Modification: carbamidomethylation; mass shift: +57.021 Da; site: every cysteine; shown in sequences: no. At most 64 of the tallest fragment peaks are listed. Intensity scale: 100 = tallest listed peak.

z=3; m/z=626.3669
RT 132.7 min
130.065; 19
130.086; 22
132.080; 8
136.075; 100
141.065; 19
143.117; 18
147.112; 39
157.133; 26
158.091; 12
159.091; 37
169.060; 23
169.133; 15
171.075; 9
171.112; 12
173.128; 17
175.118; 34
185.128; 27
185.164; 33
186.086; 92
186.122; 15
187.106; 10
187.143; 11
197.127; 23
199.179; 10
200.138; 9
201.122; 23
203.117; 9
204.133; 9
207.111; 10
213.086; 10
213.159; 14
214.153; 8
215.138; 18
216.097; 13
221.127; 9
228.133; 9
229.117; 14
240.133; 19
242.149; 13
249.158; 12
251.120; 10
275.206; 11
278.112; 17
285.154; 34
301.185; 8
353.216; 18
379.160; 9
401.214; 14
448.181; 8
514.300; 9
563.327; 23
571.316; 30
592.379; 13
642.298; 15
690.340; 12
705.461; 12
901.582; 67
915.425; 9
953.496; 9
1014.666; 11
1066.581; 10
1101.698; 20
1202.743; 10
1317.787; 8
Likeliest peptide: ANVIYNTSLPVLFGIKK
Estimated confidence: high
Modified residues: none; Monoisotopic mass: 1876.0822 Da; Mass error: -1.8 ppm; Explained intensity: 40%; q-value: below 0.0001; Source protein: Sulfide:quinone oxidoreductase, mitochondrial (SQOR, A0A671WFM4); Protein's organism: Sparus aurata; Neutral mass: 1876.079 Da; Stretches of unproven order: A1-N2, I4-N6, P10-V11, F13-I15
Fragment ions:
y1-NH3	130.086
imm. Y	136.075
y1	147.112
a2	158.091
b2-NH3	169.060
b2	186.086
y2	275.206
b3	285.154
int YNT	379.160
int PVLFG	514.300
y5	592.379
y6	705.461
y8	901.582
y9	1014.666
y10	1101.698
y11	1202.743

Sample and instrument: Taxon: Sparus aurata. Conditions of this sample: material: skin mucus; treatment: hypoxia. The sample was digested using trypsin. Instrument used: Q Exactive.